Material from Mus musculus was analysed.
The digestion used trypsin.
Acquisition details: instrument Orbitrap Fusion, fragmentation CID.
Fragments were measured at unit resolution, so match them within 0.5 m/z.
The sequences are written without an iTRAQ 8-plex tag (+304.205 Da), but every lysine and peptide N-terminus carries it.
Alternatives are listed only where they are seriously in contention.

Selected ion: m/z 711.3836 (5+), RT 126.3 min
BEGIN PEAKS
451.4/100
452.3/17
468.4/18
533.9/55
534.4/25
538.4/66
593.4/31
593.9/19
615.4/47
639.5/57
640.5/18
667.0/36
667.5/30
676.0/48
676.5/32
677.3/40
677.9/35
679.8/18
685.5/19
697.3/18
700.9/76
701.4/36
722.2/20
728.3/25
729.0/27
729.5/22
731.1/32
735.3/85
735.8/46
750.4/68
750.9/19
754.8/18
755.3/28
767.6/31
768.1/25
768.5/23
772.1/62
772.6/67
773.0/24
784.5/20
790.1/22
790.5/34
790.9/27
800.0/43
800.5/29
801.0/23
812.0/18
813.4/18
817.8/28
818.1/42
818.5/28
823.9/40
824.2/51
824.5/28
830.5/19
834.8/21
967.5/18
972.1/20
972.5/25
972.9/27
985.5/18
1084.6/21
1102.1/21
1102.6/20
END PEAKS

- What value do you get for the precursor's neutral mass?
  That works out to 3551.882 Da: (m/z − 1.00728) × 5.

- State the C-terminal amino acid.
  K = lysine.

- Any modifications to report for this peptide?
  No, there is none to report.

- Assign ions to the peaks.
  - 451.4: y1
- 538.4: y2
- 639.5: y3
- 790.5: y16(3+)
- 824.2: y17(3+)
- 468.4: b1
- 615.4: b2
- 985.5: b6
- 1084.6: b7
- 1102.1: b14(2+)
- 967.5: b6-18
- 452.3: y1 M+1
- 640.5: y3 M+1

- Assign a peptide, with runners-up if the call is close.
  YFPDGTVTWQVDGKPLTTGIETSK
P(correct): 99%
Next best: n/a

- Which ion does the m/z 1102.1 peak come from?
  The ion b14(2+) gives the peak at m/z 1102.1; it corresponds to the first 14 residues (YFPDGTVTWQVDGK), charge 2+.